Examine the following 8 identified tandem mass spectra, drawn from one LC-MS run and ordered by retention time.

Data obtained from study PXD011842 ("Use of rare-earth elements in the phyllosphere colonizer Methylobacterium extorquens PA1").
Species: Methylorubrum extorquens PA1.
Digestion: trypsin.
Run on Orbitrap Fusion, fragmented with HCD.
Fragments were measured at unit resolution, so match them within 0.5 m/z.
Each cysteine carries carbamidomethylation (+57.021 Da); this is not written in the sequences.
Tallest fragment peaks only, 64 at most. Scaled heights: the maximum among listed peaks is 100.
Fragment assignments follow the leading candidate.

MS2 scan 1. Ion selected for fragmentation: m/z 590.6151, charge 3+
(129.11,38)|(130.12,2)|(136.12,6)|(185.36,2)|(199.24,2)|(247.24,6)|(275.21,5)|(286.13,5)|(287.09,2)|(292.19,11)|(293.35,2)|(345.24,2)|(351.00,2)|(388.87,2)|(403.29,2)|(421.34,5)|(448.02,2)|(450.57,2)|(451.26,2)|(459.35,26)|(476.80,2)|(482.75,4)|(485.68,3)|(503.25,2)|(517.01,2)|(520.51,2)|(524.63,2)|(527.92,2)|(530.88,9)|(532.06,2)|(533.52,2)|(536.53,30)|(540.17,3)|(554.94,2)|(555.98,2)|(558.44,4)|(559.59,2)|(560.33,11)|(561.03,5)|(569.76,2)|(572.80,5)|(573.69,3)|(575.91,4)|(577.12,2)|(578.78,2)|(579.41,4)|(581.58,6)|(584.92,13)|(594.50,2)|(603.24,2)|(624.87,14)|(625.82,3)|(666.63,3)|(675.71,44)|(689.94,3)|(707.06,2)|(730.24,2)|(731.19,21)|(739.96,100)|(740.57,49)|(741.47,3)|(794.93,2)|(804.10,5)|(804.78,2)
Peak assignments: 275.21 = b2-NH3 | 292.19 = b2 | 345.24 = y3 | 421.34 = b3 | 459.35 = y8 2+ | 536.53 = y14 3+ | 560.33 = y10 2+ | 624.87 = y11 2+ | 675.71 = y12 2+ | 731.19 = y13-H2O 2+ or y13-NH3 2+ | 739.96 = y13 2+ | 804.10 = y14 2+
Likeliest peptide: YKETESDASREEIGR
Probability correct: 0.99
Other possibilities: none close
Chemical formula: C72H116N22O30 | Cleavages seen: 7 of 14 | Protein: UvrABC system protein A (uvrA, A0A2N9ALM6) | Residues whose order the peaks leave open: S6-D7, A8-E12, I13-R15

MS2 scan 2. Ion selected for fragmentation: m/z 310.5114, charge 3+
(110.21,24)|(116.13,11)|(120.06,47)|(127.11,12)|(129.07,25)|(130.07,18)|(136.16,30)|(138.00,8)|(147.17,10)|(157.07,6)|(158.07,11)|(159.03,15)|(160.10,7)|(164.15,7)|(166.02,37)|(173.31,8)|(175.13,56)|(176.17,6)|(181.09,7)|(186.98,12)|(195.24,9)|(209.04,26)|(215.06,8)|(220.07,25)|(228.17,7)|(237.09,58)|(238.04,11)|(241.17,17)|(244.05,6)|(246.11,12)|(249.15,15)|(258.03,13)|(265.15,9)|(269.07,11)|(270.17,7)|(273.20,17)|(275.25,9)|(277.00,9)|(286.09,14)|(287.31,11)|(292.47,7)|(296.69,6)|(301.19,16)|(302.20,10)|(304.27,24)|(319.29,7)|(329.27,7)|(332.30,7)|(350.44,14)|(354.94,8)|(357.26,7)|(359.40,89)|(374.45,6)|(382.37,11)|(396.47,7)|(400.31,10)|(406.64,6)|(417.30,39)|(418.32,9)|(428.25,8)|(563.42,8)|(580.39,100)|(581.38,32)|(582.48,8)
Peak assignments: 110.21 = Imm-H | 136.16 = Imm-Y | 175.13 = y1 | 195.24 = b2-H2O | 304.27 = y2 | 332.30 = b3-H2O | 350.44 = b3 or y5-H2O 2+ | 359.40 = y5 2+ | 417.30 = y3 | 418.32 = y3 iso1 | 580.39 = y4 | 581.38 = y4 iso1
Likeliest peptide: LVHYIER
Probability correct: 0.99
Other possibilities: none close
Chemical formula: C43H68N12O11 | Cleavages seen: 5 of 6 | Residues whose order the peaks leave open: L1-V2

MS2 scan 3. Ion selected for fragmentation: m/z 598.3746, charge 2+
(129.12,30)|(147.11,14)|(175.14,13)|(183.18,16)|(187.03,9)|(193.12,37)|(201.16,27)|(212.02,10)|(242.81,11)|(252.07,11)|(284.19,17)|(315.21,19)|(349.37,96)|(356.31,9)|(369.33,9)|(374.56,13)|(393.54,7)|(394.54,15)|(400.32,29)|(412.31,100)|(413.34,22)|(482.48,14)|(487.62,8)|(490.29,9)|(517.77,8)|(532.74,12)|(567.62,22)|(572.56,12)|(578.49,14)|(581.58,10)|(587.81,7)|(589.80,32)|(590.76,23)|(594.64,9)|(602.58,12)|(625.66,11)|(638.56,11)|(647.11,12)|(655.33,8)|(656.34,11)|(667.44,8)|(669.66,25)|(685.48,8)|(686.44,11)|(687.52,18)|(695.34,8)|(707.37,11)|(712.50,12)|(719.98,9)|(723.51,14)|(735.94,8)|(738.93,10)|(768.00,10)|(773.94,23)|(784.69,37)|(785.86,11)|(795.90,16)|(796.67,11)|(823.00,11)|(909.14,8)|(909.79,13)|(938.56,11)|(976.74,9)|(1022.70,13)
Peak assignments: 129.12 = y1-H2O | 147.11 = y1 | 201.16 = y2-NH3 | 315.21 = y3 | 356.31 = b4-H2O | 412.31 = y4 | 413.34 = y4 iso1 | 589.80 = precursor-H2O 2+ | 667.44 = b7-H2O | 685.48 = b7 | 723.51 = y7 | 784.69 = b8 | 785.86 = b8 iso1
Likeliest peptide: KGTSVVLVPPAK
Probability correct: 0.99
Other possibilities: none close
Chemical formula: C55H98N14O15 | Cleavages seen: 5 of 11 | Residues whose order the peaks leave open: K1-V5, V6-L7, P10-A11

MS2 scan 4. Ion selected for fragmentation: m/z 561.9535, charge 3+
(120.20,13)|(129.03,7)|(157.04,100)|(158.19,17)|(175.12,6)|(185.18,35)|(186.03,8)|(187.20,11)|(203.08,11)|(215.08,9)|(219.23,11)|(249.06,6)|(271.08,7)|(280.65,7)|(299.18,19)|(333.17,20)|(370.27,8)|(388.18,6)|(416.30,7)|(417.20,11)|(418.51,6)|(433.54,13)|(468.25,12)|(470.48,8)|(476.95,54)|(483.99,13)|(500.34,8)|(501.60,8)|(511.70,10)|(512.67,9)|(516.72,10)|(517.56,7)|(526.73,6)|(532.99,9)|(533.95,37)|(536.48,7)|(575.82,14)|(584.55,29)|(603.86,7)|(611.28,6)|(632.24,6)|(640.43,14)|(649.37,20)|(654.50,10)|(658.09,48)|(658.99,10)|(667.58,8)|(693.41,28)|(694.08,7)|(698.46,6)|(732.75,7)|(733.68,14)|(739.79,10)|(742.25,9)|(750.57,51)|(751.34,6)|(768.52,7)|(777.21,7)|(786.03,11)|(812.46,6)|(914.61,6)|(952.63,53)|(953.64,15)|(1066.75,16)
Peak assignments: 120.20 = Imm-F | 157.04 = a2 or y1-H2O | 175.12 = y1 | 185.18 = b2 | 299.18 = b3 | 370.27 = b4 | 476.95 = y8 2+ | 533.95 = y9 2+ | 584.55 = y10 2+ | 658.09 = y11 2+ | 667.58 = y5 | 693.41 = y12 2+ | 750.57 = y13 2+ | 768.52 = y6 | 812.46 = b8-NH3 | 952.63 = y8 | 953.64 = y8 iso1 | 1066.75 = y9
Likeliest peptide: ALNAFTNPSTNSYKR
Probability correct: 0.99
Other possibilities: none close
Chemical formula: C73H114N22O24 | Cleavages seen: 9 of 14 | Protein: Glutamine synthetase (glnA, A0A1S1P5A7) | Residues whose order the peaks leave open: A1-L2, P8-S9, N11-K14

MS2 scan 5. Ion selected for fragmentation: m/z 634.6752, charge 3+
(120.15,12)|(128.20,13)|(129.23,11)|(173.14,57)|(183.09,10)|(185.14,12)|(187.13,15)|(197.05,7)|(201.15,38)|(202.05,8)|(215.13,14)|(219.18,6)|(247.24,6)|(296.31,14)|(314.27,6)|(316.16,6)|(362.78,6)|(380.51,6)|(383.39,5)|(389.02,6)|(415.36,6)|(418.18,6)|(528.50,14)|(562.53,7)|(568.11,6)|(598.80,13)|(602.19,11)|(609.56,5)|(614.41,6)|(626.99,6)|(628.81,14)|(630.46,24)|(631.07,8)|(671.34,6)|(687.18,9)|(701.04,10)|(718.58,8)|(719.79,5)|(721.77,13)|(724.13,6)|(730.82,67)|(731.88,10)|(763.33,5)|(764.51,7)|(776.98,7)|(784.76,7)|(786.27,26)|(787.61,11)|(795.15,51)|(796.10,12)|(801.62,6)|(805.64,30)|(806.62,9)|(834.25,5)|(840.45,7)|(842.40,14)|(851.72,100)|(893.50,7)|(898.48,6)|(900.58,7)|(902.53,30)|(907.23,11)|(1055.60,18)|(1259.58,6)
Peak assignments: 120.15 = Imm-F | 173.14 = a2 | 183.09 = b2-H2O | 201.15 = b2 | 296.31 = b3-H2O | 314.27 = b3 | 528.50 = y10 2+ | 568.11 = y16 3+ | 602.19 = y11 2+ | 628.81 = precursor-H2O 3+ | 630.46 = y12 2+ | 687.18 = y13 2+ | 718.58 = y7 | 730.82 = y14 2+ | 795.15 = y15 2+ | 805.64 = y8 | 806.62 = y8 iso1 | 851.72 = y16 2+ | 900.58 = y9-H2O | 1055.60 = y10 | 1259.58 = y12
Likeliest peptide: VTLESLGFHISGSGDRVK
Probability correct: 0.98
Other possibilities: none close
Chemical formula: C83H136N24O27 | Cleavages seen: 9 of 17 | Residues whose order the peaks leave open: V1-T2, H9-I10, G12-K18

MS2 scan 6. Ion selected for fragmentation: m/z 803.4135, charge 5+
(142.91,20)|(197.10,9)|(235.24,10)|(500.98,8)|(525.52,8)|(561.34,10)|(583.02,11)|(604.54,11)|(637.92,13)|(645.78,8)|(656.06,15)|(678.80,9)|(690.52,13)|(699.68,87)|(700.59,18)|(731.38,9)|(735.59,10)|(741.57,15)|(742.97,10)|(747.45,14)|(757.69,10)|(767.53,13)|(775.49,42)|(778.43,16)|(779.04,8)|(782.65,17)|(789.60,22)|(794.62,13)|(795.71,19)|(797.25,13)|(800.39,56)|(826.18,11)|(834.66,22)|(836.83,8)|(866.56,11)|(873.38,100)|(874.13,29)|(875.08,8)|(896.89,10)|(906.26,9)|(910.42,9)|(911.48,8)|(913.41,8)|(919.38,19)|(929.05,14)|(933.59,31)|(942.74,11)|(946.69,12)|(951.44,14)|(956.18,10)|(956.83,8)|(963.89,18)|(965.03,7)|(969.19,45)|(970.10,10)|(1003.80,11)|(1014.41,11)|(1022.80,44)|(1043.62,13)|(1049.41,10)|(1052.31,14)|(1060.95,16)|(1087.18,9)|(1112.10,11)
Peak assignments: 699.68 = y12 2+ | 741.57 = y6 | 742.97 = y19 3+ | 834.66 = b25 3+ | 929.05 = b20-H2O 2+ | 956.18 = y16 2+ | 1052.31 = b22 2+ | 1112.10 = y30 3+
Likeliest peptide: AAAAGPLKGVLGVTDRPNVSIDFNHDPHSSTFHLDQTK
Probability correct: 0.85
Other possibilities: none close
Chemical formula: C176H274N52O56 | Cleavages seen: 6 of 37 | Residues whose order the peaks leave open: A1-K8, G9-V19, S20-D22, F23-H25, P27-F32, H33-K38

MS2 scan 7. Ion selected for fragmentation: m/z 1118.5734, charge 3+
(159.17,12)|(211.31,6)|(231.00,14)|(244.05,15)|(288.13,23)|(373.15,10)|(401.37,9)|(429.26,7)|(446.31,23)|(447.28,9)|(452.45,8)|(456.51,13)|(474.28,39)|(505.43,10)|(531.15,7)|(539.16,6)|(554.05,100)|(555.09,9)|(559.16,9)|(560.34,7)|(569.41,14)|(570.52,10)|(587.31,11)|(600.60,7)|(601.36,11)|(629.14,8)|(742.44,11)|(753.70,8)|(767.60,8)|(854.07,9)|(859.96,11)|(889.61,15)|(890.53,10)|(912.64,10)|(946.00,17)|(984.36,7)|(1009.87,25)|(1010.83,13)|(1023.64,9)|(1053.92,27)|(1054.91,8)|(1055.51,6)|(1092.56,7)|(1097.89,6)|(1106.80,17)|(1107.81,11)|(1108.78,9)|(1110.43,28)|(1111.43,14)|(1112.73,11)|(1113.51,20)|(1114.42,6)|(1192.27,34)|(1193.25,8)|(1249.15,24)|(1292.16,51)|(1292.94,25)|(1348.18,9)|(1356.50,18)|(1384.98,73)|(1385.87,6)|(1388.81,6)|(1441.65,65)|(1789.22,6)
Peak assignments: 159.17 = Imm-W | 231.00 = b2 | 288.13 = b3 | 446.31 = a4 | 474.28 = b4 | 505.43 = y9 2+ | 554.05 = y10 2+ | 569.41 = b5-H2O or y16 3+ | 587.31 = b5 | 601.36 = y5 | 912.64 = y8 | 946.00 = y18 2+ | 1009.87 = y9 or y19 2+ | 1053.92 = y20 2+ | 1106.80 = y10 | 1107.81 = y10 iso1 | 1110.43 = y21 2+ | 1112.73 = precursor-H2O 3+ | 1292.16 = y24 2+
Likeliest peptide: TEGWLGQSLYLSEIAGREEGAPPPVDLAIER
Probability correct: 0.90
Other possibilities: none close
Chemical formula: C149H233N39O49 | Cleavages seen: 12 of 30 | Protein: Phosphoribosylformylglycinamidine synthase subunit PurL (purL, A0AAX3WEU2) | Residues whose order the peaks leave open: T1-E2, G6-Q7, S8-Y10, S12-E13, I14-A21, P24-D26, L27-R31

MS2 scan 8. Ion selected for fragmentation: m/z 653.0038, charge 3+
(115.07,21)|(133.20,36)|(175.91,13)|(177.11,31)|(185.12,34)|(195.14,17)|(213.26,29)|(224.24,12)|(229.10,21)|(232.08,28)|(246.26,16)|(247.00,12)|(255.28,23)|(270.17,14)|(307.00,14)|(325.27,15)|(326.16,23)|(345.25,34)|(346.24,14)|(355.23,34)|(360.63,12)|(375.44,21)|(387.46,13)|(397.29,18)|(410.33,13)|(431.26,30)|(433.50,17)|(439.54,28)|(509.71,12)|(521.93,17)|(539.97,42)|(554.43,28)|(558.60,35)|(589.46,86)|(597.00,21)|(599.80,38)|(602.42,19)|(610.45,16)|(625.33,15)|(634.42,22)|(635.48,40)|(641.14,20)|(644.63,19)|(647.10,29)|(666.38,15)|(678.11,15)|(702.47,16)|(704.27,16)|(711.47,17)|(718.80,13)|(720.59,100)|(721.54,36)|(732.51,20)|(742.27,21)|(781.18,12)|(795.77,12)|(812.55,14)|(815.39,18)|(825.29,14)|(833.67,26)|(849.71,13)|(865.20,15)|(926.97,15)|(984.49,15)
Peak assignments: 185.12 = a2 | 195.14 = b2-H2O | 213.26 = b2 | 232.08 = y2 | 345.25 = y3 | 589.46 = y5 | 647.10 = precursor-H2O 3+ | 702.47 = y6-H2O | 720.59 = y6 | 721.54 = y6 iso1 | 815.39 = y15 2+ or y7-H2O | 833.67 = y7
Likeliest peptide: IVDTAPLDLDAIMDEIGR
Probability correct: 0.99
Other possibilities: none close
Chemical formula: C84H141N21O30S | Cleavages seen: 6 of 17 | Protein: Precorrin-4 C(11)-methyltransferase (cobM, A0AAX3WJX2) | Residues whose order the peaks leave open: I1-V2, D3-A11, D14-E15, G17-R18